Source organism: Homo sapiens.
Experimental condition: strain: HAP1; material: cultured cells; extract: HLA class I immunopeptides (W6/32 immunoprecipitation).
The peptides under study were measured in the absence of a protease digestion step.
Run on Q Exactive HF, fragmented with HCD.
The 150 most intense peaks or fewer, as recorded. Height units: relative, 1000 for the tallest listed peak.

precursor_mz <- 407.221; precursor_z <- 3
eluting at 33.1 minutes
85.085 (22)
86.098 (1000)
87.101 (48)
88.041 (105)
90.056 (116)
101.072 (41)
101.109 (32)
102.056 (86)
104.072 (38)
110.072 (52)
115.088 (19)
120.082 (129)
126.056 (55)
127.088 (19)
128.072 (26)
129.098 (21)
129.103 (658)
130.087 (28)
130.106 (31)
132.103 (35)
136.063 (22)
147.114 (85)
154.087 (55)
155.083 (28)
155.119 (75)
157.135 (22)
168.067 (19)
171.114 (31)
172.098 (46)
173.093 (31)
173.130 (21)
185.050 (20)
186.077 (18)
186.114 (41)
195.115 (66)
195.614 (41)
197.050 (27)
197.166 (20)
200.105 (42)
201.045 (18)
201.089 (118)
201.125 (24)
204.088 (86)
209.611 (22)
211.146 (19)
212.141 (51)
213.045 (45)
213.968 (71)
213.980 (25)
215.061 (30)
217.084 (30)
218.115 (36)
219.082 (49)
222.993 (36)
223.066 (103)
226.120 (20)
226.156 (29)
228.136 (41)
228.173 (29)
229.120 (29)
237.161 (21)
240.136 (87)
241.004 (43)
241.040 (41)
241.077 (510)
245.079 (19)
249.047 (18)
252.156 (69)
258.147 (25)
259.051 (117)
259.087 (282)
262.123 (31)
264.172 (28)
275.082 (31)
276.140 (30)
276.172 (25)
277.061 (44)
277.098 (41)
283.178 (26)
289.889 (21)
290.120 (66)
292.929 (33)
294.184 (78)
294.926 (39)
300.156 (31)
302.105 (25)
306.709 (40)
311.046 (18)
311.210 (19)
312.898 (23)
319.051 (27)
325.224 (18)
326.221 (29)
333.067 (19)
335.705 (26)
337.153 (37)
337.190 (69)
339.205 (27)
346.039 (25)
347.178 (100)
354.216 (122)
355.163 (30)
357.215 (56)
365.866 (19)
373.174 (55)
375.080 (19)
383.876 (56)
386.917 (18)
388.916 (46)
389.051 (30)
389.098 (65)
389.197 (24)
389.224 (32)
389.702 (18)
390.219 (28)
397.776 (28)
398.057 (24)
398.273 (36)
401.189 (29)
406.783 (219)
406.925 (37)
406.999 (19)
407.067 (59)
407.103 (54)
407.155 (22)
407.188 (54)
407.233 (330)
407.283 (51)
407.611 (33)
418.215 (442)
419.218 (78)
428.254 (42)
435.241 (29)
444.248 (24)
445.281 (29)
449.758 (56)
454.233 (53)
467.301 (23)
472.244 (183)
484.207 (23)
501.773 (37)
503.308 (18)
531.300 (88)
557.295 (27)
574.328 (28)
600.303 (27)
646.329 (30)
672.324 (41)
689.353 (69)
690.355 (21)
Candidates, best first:
1. KM[+15.9949]AAIDEKVQA (confidence 99%)
PTMs: oxidation on M2
Elemental formula: C51H90N14O18S
Theoretical neutral mass: 1218.6278 Da
Matched intensity: 37%
Measured neutral mass: 1218.641 Da
Marked peaks: 90.056 y1 | 218.115 y2 | 445.281 y4 | 574.328 y5 | 689.353 y6 | 276.140 b2 | 347.178 b3 | 418.215 b4 | 209.611 b4++ | 531.300 b5 | 646.329 b6 | 501.773 b9++ | 200.105 y2-H2O | 201.089 y2-NH3 | 300.156 y3-NH3 | 428.254 y4-NH3 | 557.295 y5-NH3 | 672.324 y6-NH3 | 212.141 b2-CH4SO | 283.178 b3-CH4SO | 354.216 b4-CH4SO | 401.189 b4-NH3 | 467.301 b5-CH4SO | 101.109 a1 | 390.219 a4 | 503.308 a5 | 290.120 int(M[+15.9949]AA) | 339.205 int(EKV-H2O) | 355.163 int(DEK-H2O) | 357.215 int(EKV) | 373.174 int(DEK) | 472.244 int(DEKV) | 86.098 imm. L/I | 88.041 imm. D | 101.072 imm. Q | 102.056 imm. E | 87.101 imm. L/I isotope | 419.218 b4 isotope | 690.355 y6 isotope